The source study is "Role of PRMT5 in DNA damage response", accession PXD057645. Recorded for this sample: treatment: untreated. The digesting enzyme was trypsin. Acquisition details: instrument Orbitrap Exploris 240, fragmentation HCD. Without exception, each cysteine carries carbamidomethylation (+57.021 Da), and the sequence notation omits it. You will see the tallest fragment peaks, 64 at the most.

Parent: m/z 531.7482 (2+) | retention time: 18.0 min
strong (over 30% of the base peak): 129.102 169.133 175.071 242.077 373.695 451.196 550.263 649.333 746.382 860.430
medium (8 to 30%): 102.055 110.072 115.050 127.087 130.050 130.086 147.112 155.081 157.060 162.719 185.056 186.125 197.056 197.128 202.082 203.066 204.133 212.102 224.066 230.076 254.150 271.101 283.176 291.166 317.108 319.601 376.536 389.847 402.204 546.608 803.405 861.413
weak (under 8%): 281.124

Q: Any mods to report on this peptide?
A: The answer is no.

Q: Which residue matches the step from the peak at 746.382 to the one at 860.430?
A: That is a gap of 114.048, so it matches asparagine (N) (residue mass 114.043).

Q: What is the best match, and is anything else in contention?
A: DSNPVDKCK (secure)

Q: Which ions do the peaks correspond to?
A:
| m/z | ion |
|---|---|
| 147.112 | y1 |
| 550.263 | y4 |
| 649.333 | y5 |
| 746.382 | y6 |
| 373.695 | y6^2 |
| 860.430 | y7 |
| 203.066 | b2 |
| 317.108 | b3 |
| 129.102 | y1-18 |
| 130.086 | y1-17 |
| 185.056 | b2-18 |
| 175.071 | a2 |
| 169.133 | internal PV-28 |
| 197.128 | internal PV |
| 202.082 | internal SN |
| 212.102 | internal NP |